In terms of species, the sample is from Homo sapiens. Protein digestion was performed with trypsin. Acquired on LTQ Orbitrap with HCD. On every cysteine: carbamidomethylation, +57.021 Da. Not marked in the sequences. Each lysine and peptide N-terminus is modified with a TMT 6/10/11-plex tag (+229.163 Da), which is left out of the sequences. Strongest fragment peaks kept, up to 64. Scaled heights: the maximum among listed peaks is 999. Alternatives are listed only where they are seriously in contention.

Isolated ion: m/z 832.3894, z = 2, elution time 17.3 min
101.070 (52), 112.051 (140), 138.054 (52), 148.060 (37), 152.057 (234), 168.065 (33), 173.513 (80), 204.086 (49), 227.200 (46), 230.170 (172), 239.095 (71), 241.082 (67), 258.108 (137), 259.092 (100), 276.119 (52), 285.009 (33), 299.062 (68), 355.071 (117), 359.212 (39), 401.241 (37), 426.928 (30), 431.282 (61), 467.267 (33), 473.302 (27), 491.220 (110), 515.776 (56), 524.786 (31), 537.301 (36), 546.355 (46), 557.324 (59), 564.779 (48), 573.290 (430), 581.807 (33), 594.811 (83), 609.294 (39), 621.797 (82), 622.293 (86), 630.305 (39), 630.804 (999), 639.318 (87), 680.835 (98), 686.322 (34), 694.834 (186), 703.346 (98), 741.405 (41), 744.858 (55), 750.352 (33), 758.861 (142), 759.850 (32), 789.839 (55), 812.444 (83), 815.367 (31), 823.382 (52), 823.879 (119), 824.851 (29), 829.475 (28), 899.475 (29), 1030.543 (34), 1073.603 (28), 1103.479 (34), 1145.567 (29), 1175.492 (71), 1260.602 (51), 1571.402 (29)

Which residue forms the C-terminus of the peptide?
Glutamate, symbol E.

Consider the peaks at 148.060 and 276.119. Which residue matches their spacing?
That is a gap of 128.059, so it matches glutamine (Q) (residue mass 128.059).

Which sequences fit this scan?
SRTPSASNDDQQE (secure)

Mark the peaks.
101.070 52 immonium Q
112.051 140 ?
138.054 52 ?
148.060 37 y1
152.057 234 ?
168.065 33 ?
173.513 80 ?
204.086 49 ?
227.200 46 ?
230.170 172 intact tag
239.095 71 ?
241.082 67 ?
258.108 137 y2-H2O
259.092 100 y2-NH3
276.119 52 y2
285.009 33 ?
299.062 68 ?
355.071 117 ?
359.212 39 ?
401.241 37 ?
426.928 30 ?
431.282 61 ?
467.267 33 ?
473.302 27 b2
491.220 110 ?
515.776 56 b8 2+
524.786 31 ?
537.301 36 ?
546.355 46 a3
557.324 59 b3-NH3
564.779 48 b9-NH3 2+
573.290 430 b9 2+
581.807 33 ?
594.811 83 ?
609.294 39 ?
621.797 82 b10-H2O 2+
622.293 86 b10-NH3 2+
630.305 39 ?
630.804 999 b10 2+
639.318 87 ?
680.835 98 ?
686.322 34 b11-NH3 2+
694.834 186 b11 2+
703.346 98 ?
741.405 41 b5-NH3
744.858 55 ?
750.352 33 b12-NH3 2+
758.861 142 b12 2+
759.850 32 ?
789.839 55 ?
812.444 83 b6-NH3
815.367 31 ?
823.382 52 p-H2O 2+
823.879 119 p-NH3 2+
824.851 29 ?
829.475 28 b6
899.475 29 b7-NH3
1030.543 34 b8
1073.603 28 ?
1103.479 34 ?
1145.567 29 b9
1175.492 71 ?
1260.602 51 b10
1571.402 29 ?

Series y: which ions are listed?
y1 and y2.

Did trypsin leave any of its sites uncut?
The peptide has 1, after R2.